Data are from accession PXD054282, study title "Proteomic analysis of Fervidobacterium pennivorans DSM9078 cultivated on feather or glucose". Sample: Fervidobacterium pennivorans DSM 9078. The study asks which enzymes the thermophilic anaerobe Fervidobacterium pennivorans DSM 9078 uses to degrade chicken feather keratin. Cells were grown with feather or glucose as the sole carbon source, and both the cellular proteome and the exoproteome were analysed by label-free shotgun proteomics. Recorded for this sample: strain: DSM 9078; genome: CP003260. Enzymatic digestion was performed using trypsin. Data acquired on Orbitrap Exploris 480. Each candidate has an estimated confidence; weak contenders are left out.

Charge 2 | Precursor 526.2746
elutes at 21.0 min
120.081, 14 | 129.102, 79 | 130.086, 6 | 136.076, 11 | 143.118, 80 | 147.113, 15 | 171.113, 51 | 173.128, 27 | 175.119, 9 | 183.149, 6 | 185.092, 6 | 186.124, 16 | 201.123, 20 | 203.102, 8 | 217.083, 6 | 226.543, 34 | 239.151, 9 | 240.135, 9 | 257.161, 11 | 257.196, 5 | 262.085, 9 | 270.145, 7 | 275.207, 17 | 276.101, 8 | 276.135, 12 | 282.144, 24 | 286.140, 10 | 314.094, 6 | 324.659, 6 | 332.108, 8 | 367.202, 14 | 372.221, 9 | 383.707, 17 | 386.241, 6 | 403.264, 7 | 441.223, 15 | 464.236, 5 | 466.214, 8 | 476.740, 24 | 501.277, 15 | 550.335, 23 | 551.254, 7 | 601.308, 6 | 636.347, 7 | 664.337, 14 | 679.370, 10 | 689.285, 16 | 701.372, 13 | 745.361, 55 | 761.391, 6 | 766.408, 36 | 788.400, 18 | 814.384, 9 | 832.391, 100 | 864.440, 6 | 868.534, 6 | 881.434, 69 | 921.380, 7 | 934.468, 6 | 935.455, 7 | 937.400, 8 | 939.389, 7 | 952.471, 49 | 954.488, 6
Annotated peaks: {"y1 +K": 147.113, "y2 +K": 275.207, "y3 +Q": 403.264, "y4 +F": 550.335, "y5 +E": 679.370, "y6 +S": 766.408, "y6^2": 383.707, "y7 +D": 881.434, "y7^2": 441.223, "y8 +A": 952.471, "y8^2": 476.740, "b2 +VA": 171.113, "b3 +D": 286.140, "y1-H2O": 129.102, "y1-NH3": 130.086, "y2-H2O": 257.196, "y3-NH3": 386.241, "y8-H2O": 934.468, "a2": 143.118, "SE internal": 217.083, "QK internal": 257.161, "FQ internal": 276.135, "DSE internal": 332.108, "immonium F": 120.081}
Rank 1: VADSEFQKK
Confidence: 99%
Modified residues: none | Elemental formula: C46H74N12O16 | Precursor error: +0.1 ppm | Share of listed intensity explained: 51% | Source protein: Tripartite tricarboxylate transporter substrate binding protein (Ferpe_0139, H9U9V1) | Residues: 273-281 | Protein's organism: Fervidobacterium pennivorans | Measured neutral mass: 1050.535 Da | Termini: one end was not made by the enzyme | Residues the ladder does not order: none